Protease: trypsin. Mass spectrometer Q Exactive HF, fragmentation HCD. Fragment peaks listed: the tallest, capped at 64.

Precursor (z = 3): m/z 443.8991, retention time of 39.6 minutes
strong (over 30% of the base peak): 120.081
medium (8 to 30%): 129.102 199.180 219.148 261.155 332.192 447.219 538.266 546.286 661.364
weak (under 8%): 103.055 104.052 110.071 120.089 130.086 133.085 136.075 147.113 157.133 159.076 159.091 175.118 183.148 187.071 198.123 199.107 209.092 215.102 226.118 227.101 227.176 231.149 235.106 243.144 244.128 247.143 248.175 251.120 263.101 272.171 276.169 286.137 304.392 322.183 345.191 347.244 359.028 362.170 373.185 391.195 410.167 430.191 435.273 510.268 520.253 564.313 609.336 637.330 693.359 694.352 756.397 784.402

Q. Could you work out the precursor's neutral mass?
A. 1328.675 Da; that is (m/z − 1.00728) times 3.

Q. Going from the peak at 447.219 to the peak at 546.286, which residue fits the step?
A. The residue mass of valine (V) is 99.068, which matches the gap of 99.067.

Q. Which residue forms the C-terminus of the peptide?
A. It is lysine (K).

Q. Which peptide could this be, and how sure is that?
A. KFDFVFVDANK
Reliability: high

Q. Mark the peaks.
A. 147.113 y1, 261.155 y2, 332.192 y3, 447.219 y4, 546.286 y5, 693.359 y6, 276.169 b2, 391.195 b3, 538.266 b4, 637.330 b5, 784.402 b6, 129.102 y1-H2O, 130.086 y1-NH3, 243.144 y2-H2O, 244.128 y2-NH3, 430.191 y4-NH3, 373.185 b3-H2O, 520.253 b4-H2O, 248.175 a2, 510.268 a4, 609.336 a5, 159.076 internal-DA-CO, 187.071 internal-DA, 215.102 internal-VD, 219.148 internal-FV-CO, 235.106 internal-FD-CO, 247.143 internal-FV, 263.101 internal-FD, 286.137 internal-VDA, 362.170 internal-DFV, 410.167 internal-FDF, 120.081 imm. F

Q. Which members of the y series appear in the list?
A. y1, y2, y3, y4, y5 and y6.

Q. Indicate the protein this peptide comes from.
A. Caffeoyl-CoA O-methyltransferase (PCOR1329_LOCUS10927, A0ABN9QDI3, Prorocentrum cordatum), residues 243 to 253 (not unique: other genes encoding it, 1).

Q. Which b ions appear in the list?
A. b2, b3, b4, b5 and b6.

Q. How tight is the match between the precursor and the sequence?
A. Taking 443.8994 as the calculated m/z, the error equals -0.8 ppm.